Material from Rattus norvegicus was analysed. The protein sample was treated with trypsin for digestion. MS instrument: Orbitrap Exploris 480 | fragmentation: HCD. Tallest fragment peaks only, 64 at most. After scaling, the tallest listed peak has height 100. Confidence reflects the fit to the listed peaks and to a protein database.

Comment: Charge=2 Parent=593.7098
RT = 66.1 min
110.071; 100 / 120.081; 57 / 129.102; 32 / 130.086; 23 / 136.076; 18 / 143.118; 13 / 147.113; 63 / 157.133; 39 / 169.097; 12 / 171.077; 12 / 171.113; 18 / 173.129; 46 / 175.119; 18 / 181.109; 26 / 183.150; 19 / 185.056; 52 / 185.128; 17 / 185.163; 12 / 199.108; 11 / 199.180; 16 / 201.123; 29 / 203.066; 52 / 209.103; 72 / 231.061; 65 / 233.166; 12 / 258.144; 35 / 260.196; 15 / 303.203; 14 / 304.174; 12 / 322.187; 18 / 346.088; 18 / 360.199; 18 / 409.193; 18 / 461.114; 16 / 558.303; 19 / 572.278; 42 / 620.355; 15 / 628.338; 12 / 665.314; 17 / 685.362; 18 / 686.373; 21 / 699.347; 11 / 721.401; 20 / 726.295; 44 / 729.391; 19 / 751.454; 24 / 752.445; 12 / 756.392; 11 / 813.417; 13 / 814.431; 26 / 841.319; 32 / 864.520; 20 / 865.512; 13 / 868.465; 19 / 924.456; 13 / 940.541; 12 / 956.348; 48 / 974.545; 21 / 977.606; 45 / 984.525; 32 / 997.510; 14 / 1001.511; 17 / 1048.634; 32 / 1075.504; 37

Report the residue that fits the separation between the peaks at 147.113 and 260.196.
Gap of 113.083 observed, consistent with residue mass 113.084 for leucine or isoleucine (L/I).

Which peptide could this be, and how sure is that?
{"DDDDMGEC[+45.9877]LK": 0.99}

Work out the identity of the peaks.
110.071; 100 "?" / 120.081; 57 "?" / 129.102; 32 "y1-H2O" / 130.086; 23 "y1-NH3" / 136.076; 18 "?" / 143.118; 13 "?" / 147.113; 63 "y1" / 157.133; 39 "?" / 169.097; 12 "?" / 171.077; 12 "?" / 171.113; 18 "?" / 173.129; 46 "?" / 175.119; 18 "?" / 181.109; 26 "?" / 183.150; 19 "?" / 185.056; 52 "?" / 185.128; 17 "?" / 185.163; 12 "?" / 199.108; 11 "?" / 199.180; 16 "?" / 201.123; 29 "?" / 203.066; 52 "a2" / 209.103; 72 "?" / 231.061; 65 "b2" / 233.166; 12 "?" / 258.144; 35 "?" / 260.196; 15 "y2" / 303.203; 14 "?" / 304.174; 12 "?" / 322.187; 18 "?" / 346.088; 18 "b3" / 360.199; 18 "?" / 409.193; 18 "y3" / 461.114; 16 "b4" / 558.303; 19 "?" / 572.278; 42 "?" / 620.355; 15 "?" / 628.338; 12 "?" / 665.314; 17 "?" / 685.362; 18 "?" / 686.373; 21 "?" / 699.347; 11 "?" / 721.401; 20 "?" / 726.295; 44 "y6" / 729.391; 19 "?" / 751.454; 24 "?" / 752.445; 12 "?" / 756.392; 11 "?" / 813.417; 13 "?" / 814.431; 26 "?" / 841.319; 32 "y7" / 864.520; 20 "?" / 865.512; 13 "?" / 868.465; 19 "?" / 924.456; 13 "?" / 940.541; 12 "?" / 956.348; 48 "y8" / 974.545; 21 "?" / 977.606; 45 "?" / 984.525; 32 "?" / 997.510; 14 "?" / 1001.511; 17 "?" / 1048.634; 32 "?" / 1075.504; 37 "?"
Probable second peptide in the scan: SLGLQLPDGQR, 2+, precursor 592.33. Ions: 175.119 y1, 201.123 b2, 258.144 b3, 360.199 y3, 572.278 y5, 685.362 y6, 813.417 y7